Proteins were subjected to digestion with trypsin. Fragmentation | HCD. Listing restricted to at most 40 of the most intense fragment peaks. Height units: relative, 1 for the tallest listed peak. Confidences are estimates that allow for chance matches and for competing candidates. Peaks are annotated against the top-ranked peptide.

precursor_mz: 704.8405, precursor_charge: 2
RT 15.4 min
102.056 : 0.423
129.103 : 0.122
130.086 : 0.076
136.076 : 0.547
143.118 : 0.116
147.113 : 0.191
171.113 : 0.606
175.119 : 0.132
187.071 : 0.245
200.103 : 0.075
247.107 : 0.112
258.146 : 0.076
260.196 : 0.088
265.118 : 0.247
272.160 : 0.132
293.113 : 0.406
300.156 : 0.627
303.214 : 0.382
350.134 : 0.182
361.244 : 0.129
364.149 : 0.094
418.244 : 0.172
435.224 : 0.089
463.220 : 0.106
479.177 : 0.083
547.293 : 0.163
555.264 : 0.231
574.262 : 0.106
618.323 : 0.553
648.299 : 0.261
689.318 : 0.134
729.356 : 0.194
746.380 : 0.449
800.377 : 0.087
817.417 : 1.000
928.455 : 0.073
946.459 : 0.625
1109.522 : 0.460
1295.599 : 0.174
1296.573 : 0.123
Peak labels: 147.113 (y1 +K); 303.214 (y2 +R); 418.244 (y3 +D); 618.323 (y5 +AE); 746.380 (y6 +Q); 817.417 (y7 +A); 946.459 (y8 +E); 1109.522 (y9 +Y); 555.264 (y9++); 1295.599 (y11 +GE); 648.299 (y11++); 171.113 (b2 +LG); 300.156 (b3 +E); 463.220 (b4 +Y); 129.103 (y1-H2O); 130.086 (y1-NH3); 729.356 (y6-NH3); 928.455 (y8-H2O); 143.118 (a2); 272.160 (a3); 435.224 (a4); 187.071 (int(GE)); 200.103 (int(AQ)); 265.118 (int(EY-CO)); 293.113 (int(EY)); 350.134 (int(GEY)); 364.149 (int(YEA)); 479.177 (int(GEYE)); 102.056 (E immonium); 136.076 (Y immonium)
Proposed sequence: LGEYEAQAEDRK
Posterior probability: 99%
Mods: none | Calculated mass: 1407.6630 Da | Share of listed intensity explained: 89% | Backbone bonds with an ion: 10 of 11 | Measured neutral mass: 1407.666 Da